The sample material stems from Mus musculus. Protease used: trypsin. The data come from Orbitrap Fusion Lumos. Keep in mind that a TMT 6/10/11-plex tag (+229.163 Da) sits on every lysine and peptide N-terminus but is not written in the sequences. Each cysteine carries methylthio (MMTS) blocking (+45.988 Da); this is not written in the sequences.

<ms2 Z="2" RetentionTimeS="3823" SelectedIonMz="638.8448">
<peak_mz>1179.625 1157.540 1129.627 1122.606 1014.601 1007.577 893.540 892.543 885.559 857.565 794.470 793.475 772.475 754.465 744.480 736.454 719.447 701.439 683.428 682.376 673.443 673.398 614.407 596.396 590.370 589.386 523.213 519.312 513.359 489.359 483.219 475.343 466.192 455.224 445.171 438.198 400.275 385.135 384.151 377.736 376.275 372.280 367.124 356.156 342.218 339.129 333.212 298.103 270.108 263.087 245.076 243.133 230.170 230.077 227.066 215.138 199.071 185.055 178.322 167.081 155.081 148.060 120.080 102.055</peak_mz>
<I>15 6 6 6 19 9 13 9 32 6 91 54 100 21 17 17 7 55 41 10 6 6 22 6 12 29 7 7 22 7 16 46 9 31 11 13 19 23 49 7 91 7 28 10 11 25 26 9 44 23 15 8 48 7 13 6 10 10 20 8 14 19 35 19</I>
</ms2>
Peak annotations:
  148.06 y1
  263.09 y2
  400.28 b2
  513.36 b3
  614.41 b4
  701.44 b5
  772.48 b6
  885.56 b7
  1014.60 b8
  1129.63 b9
  245.08 y2-H2O
  596.40 b4-H2O
  683.43 b5-H2O
  754.47 b6-H2O
  372.28 a2
  673.44 a5
  744.48 a6
  857.57 a7
  102.06 imm E
  230.17 tag ion
Match: GILTSALEDE - 99%
Elemental formula: C52[13C]4H94N11[15N]O21; Calculated monoisotopic mass: 1275.6761 Da; Precursor error: -0.8 ppm; Bond coverage: 8 of 9; Taxon: Mus musculus; Precursor neutral mass: 1275.675 Da; Residues the ladder does not order: G1-I2